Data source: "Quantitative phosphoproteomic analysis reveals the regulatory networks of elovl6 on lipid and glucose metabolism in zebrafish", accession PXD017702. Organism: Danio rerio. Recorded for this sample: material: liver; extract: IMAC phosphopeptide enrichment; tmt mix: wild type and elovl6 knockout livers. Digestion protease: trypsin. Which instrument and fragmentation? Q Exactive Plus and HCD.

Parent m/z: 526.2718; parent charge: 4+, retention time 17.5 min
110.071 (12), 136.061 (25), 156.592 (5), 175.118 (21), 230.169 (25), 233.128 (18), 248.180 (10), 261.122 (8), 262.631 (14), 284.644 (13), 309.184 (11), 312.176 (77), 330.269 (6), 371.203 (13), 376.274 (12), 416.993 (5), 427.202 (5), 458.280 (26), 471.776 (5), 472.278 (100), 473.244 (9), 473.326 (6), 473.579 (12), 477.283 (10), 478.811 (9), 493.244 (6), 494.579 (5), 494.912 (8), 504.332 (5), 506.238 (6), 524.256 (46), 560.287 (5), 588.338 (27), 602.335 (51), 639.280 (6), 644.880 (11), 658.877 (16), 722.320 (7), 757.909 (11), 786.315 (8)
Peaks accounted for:
| m/z | ion |
|---|---|
| 175.118 | y1 |
| 312.176 | y2 |
| 156.592 | y2++ |
| 427.202 | y3 |
| 524.256 | y4 |
| 262.631 | y4++ |
| 639.280 | y5 |
| 786.315 | y6 |
| 371.203 | b3 |
| 472.278 | b6++ |
| 602.335 | b8++ |
| 658.877 | b9++ |
| 722.320 | y6-CH4SO |
| 284.644 | b5-H2O++ |
| 233.128 | int PY-CO |
| 261.122 | int PY |
| 110.071 | Imm-H |
| 230.169 | intact tag |
Suggested sequence: RVDQSK(tmt)PYIM(ox)DPDHR - confident, 99%
Modifications: a TMT 6/10/11-plex tag on K6 and oxidation on M10
Formula: C87[13C]4H145N26[15N]O28S
Error: +0.2 ppm
Share of listed intensity explained: 66%
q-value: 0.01
Source protein: AP-3 complex subunit beta-1 isoform X1 (ap3b1a, A0AC58ICB1)
Observed mass: 2101.058 Da
Residues the ladder does not order: R1-D3, Q4-K6, P7-Y8